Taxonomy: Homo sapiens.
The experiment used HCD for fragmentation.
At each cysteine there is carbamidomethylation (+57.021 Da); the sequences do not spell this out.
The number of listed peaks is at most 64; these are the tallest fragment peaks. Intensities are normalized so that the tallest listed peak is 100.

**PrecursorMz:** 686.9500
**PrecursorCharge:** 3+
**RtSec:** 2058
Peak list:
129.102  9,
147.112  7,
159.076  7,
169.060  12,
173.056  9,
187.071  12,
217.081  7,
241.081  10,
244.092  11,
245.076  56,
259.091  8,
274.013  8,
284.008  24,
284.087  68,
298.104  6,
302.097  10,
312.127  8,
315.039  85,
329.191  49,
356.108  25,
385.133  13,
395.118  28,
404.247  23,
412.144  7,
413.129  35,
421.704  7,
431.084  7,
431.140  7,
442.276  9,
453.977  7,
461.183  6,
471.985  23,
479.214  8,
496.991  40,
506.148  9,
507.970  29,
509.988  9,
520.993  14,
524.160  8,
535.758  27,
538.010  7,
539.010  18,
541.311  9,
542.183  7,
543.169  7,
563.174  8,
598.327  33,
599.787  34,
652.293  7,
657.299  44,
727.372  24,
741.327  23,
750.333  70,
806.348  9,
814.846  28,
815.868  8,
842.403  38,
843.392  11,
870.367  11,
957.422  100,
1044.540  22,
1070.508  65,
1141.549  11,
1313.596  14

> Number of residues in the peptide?
20 residues.

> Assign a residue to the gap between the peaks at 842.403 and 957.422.
Taking the difference yields 115.019, in agreement with aspartate (D), residue mass 115.027.

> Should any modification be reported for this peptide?
No modifications to list.

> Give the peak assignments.
y1 (147.112) | y4 (404.247) | y5 (541.311) | y6 (598.327) | y7 (727.372) | y8 (842.403) | y8^2 (421.704) | y9 (957.422) | y9^2 (479.214) | y10 (1070.508) | y10^2 (535.758) | y11 (1141.549) | y12^2 (599.787) | y13 (1313.596) | y13^2 (657.299) | y15^2 (750.333) | y16^2 (814.846) | b2 (187.071) | b3 (302.097) | b4 (431.140) | y1-H2O (129.102) | y15-H2O^2 (741.327) | y16-NH3^2 (806.348) | y17-H2O^2 (870.367) | b2-H2O (169.060) | b3-H2O (284.087) | b4-H2O (413.129) | a2 (159.076) | int. GD (173.056) | int. DE-CO (217.081) | int. EE-H2O (241.081) | int. DGA (244.092) | int. DE (245.076) | int. EE (259.091)

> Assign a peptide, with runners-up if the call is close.
EGDEEGEDGALDDEGHSGIK 99%